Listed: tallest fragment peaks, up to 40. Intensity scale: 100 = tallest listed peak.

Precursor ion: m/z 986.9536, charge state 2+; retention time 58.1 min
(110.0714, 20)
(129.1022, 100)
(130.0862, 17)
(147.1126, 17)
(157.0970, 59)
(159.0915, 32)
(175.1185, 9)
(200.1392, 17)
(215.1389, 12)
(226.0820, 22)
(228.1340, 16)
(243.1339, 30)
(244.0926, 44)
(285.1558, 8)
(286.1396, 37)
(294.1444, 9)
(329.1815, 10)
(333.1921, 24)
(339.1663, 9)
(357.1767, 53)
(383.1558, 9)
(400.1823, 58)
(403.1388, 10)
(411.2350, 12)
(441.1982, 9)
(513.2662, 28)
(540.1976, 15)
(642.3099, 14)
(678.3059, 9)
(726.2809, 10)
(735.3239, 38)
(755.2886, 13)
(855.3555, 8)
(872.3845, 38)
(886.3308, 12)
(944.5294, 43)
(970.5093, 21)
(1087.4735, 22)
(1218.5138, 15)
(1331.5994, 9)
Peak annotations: 110.0714 H immonium, 129.1022 a1, 130.0862 y1-NH3, 147.1126 y1, 157.0970 b1, 159.0915 W immonium, 200.1392 internal-NL-CO, 215.1389 internal-LE-CO, 226.0820 internal-EN-H2O, 228.1340 internal-NL, 243.1339 internal-LE, 244.0926 internal-EN, 286.1396 b2, 333.1921 y2, 339.1663 internal-ENL-H2O, 357.1767 internal-ENL, 383.1558 b3-NH3, 400.1823 b3, 403.1388 internal-GC[+57.0215]NA, 513.2662 b4, 642.3099 b5, 678.3059 y5, 735.3239 y6, 855.3555 y7-NH3, 872.3845 y7, 1087.4735 y9, 1218.5138 y10, 1331.5994 y11
Proposed sequence: [+43.0058]-IENLELMSQHGC[+57.0215]NAWK [99%]
Modifications: carbamylation on the N-terminus and carbamidomethylation on C12; Monoisotopic mass: 1971.8931 Da; Bonds covered: 12 of 15; Organism: Homo sapiens

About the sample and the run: Sample source (organism): Homo sapiens. Digestion was done with trypsin. Fragmentation | HCD.